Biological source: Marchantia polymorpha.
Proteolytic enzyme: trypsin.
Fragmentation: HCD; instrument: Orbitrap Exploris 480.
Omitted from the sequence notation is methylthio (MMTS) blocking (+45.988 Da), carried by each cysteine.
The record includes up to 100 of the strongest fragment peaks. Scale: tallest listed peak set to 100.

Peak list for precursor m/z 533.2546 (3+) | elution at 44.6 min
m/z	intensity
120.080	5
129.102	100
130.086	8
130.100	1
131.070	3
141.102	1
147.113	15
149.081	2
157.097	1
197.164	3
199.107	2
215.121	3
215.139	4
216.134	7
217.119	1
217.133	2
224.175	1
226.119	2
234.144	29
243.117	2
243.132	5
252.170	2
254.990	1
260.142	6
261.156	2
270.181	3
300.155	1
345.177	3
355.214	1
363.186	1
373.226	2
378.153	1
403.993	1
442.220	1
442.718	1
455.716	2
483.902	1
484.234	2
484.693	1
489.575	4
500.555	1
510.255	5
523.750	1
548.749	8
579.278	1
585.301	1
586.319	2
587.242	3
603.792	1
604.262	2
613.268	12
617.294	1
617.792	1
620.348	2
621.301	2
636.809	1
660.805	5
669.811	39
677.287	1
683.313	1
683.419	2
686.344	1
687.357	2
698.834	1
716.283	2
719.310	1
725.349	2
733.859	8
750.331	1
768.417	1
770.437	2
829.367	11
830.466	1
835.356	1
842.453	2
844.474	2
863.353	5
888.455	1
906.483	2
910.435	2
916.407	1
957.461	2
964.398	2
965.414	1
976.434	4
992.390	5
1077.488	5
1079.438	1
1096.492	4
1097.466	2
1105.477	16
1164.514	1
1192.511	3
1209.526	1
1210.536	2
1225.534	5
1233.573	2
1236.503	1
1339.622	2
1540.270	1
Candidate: MKLEADREDFESK
Confidence: 99%
Chemical formula: C67H108N18O25S
Theoretical neutral mass: 1596.7454 Da
Explained intensity: 63%
Cleavages seen: 9 of 12
Protein match: Uncharacterized protein (AXG93_4751s1330, A0A176VHF4)
Position in protein: 469-481
Organism: Marchantia polymorpha
Measured neutral mass: 1596.742 Da
Order not fixed by the main ion series: A5-D6, R7-D9
Ion assignments: imm F = 120.08 | y1-H2O = 129.10 | y1-NH3 = 130.09 | y1 = 147.11 | y2-H2O = 216.13 | y2-NH3 = 217.12 | y2 = 234.14 | b2-NH3 = 243.12 | b2 = 260.14 | y3-H2O = 345.18 | b3-H2O = 355.21 | y3 = 363.19 | b3 = 373.23 | y7^2 = 455.72 | y12^3 = 489.58 | y4 = 510.26 | y9^2 = 548.75 | y10-H2O^2 = 604.26 | y10^2 = 613.27 | y11-H2O^2 = 660.81 | y11^2 = 669.81 | y12-NH3^2 = 725.35 | y12^2 = 733.86 | y9 = 1096.49 | y10 = 1225.53